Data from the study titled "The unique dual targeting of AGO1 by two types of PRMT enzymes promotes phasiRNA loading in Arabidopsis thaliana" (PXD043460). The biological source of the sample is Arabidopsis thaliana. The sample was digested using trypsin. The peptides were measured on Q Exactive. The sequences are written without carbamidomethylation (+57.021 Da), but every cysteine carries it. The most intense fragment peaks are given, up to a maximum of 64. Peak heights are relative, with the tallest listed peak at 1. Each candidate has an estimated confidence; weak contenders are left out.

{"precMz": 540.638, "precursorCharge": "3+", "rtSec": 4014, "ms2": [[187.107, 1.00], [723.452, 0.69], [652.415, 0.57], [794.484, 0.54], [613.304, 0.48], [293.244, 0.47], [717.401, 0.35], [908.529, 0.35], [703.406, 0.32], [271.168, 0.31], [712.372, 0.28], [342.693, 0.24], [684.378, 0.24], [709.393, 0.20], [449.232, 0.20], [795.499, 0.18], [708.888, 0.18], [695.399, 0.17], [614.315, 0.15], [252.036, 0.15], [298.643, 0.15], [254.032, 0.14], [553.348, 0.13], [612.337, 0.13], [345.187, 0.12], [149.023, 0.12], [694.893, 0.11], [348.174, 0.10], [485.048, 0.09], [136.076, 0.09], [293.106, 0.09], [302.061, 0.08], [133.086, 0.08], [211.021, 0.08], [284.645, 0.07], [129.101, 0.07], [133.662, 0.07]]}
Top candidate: STRGPNVNAAVRPLPA (near certain)
Formula: C69H118N24O21 | Calculated monoisotopic mass: 1618.8903 Da | Backbone bonds with an ion: 9 of 15 | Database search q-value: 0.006 | Order not shown by the fragments: S1-R3, G4-N6, P13-L14, P15-A16
Peak labels: 187.107 y2, 553.348 y5, 652.415 y6, 723.452 y7, 794.484 y8, 908.529 y9, 345.187 b3, 613.304 b6, 712.372 b7, 449.232 b9(2+), 612.337 b12(2+), 717.401 b14(2+), 298.643 b6-NH3(2+), 348.174 b7-NH3(2+), 708.888 b14-NH3(2+), 684.378 a7, 709.393 b14-NH3(2+)+i